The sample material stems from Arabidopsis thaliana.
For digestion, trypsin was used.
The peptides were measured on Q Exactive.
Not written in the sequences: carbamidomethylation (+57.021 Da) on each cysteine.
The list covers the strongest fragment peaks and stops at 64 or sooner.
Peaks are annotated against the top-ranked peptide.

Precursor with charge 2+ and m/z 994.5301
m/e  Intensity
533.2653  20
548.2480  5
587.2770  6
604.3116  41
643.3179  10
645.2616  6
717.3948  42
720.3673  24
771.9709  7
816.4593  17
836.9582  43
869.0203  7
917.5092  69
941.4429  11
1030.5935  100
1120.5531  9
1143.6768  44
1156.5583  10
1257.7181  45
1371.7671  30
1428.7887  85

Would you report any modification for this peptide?
Negative.

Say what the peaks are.
1030.5935,y10
1428.7887,y14
917.5092,y9
1257.7181,y12
1143.6768,y11
836.9582,y16²⁺
717.3948,y7
604.3116,y6
1371.7671,y13
533.2653,y5
816.4593,y8
941.4429,b9-NH3
643.3179,internal PFGNNL
587.2770,y6-NH3

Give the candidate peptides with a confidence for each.
LSDPFGNNLLTVIAGTAER
ID confidence: firm, 99%
Alternatives: none in contention

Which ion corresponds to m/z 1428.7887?
The ion observed at m/z 1428.7887 is y14. It represents the last 14 residues (GNNLLTVIAGTAER), charge 1+.

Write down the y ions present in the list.
y5, y6, y7, y8, y9, y10, y11, y12, y13, y14 and y16.

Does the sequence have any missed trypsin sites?
It has none.